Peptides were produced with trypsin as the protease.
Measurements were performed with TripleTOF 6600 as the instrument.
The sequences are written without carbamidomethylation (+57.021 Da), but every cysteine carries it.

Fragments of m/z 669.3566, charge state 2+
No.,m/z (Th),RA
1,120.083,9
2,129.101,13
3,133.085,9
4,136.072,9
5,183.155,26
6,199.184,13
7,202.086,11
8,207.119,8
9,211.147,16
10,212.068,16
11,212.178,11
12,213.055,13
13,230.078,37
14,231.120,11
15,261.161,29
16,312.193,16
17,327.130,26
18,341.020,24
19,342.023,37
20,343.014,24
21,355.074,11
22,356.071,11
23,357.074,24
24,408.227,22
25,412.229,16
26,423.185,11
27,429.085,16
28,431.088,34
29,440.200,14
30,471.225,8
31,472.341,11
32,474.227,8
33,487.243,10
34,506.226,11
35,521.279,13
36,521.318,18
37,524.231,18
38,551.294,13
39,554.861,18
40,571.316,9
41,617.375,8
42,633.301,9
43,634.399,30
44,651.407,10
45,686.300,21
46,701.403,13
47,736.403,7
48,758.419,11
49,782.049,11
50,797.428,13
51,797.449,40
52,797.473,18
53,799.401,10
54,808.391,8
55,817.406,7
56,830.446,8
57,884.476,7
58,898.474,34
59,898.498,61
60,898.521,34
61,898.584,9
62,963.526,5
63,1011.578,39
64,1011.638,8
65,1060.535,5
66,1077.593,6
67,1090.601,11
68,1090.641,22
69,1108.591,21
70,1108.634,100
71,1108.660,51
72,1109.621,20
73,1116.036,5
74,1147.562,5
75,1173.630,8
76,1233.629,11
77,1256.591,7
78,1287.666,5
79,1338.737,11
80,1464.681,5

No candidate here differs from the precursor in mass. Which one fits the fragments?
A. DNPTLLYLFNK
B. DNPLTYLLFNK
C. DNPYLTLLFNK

B, namely DNPLTYLLFNK.

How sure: 0.99
Annotated peaks:
- 120.083: immonium F
- 129.101: y1-H2O
- 202.086: a2
- 212.068: b2-H2O
- 230.078: b2
- 261.161: y2
- 312.193: int. PLT
- 327.130: b3
- 408.227: y3
- 423.185: b4-NH3
- 521.318: y4
- 524.231: b5-NH3
- 617.375: y5-NH3
- 634.399: y5
- 797.449: y6
- 799.401: b7-H2O
- 817.406: b7
- 898.498: y7
- 1011.578: y8
- 1060.535: b9-NH3
- 1090.641: y9-H2O
- 1108.634: y9